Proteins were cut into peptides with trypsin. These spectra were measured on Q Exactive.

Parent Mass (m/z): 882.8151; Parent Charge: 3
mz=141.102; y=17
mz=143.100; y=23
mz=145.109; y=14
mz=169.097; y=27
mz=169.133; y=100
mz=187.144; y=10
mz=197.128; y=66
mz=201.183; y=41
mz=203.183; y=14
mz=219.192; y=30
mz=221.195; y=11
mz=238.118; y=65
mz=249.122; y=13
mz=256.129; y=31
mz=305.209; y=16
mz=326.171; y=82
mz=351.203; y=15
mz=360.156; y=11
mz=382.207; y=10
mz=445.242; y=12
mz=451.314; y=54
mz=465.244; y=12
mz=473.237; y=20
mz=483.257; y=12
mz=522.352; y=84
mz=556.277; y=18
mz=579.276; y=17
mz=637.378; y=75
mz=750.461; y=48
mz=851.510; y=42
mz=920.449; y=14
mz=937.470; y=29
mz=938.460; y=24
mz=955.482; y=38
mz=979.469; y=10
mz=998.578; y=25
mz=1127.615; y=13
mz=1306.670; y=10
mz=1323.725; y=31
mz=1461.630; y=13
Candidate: ASGPGLNTTGVPASLPVEFTIDAK(+304.21)
Match confidence: 0.90
PTMs: an iTRAQ 8-plex tag on K24
Molecular formula: C111[13C]7H192N29[15N]O38
Monoisotopic mass: 2645.4219 Da
Mass error: +0.6 ppm
Intensity explained: 80%
Backbone bonds with an ion: 10 of 23
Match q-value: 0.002
Order not shown by the fragments: A1-L6, N7-V11, P12-L15, P16-V17
Annotated peaks:
- 451.314: y1 +K(+304.21)
- 522.352: y2 +A
- 637.378: y3 +D
- 750.461: y4 +I
- 851.510: y5 +T
- 998.578: y6 +F
- 1127.615: y7 +E
- 1323.725: y9 +PV
- 483.257: b6
- 955.482: b11
- 465.244: b6-H2O
- 579.276: b7-H2O
- 937.470: b11-H2O
- 938.460: b11-NH3
- 1306.670: b15-NH3
- 141.102: internal PA-CO
- 169.097: internal PA
- 169.133: internal VP-CO
- 197.128: internal VP
- 238.118: internal PAS-H2O
- 249.122: internal FT
- 256.129: internal PAS
- 326.171: internal PVE
- 382.207: internal PGLN
- 473.237: internal PVEF
- 305.209: tag ion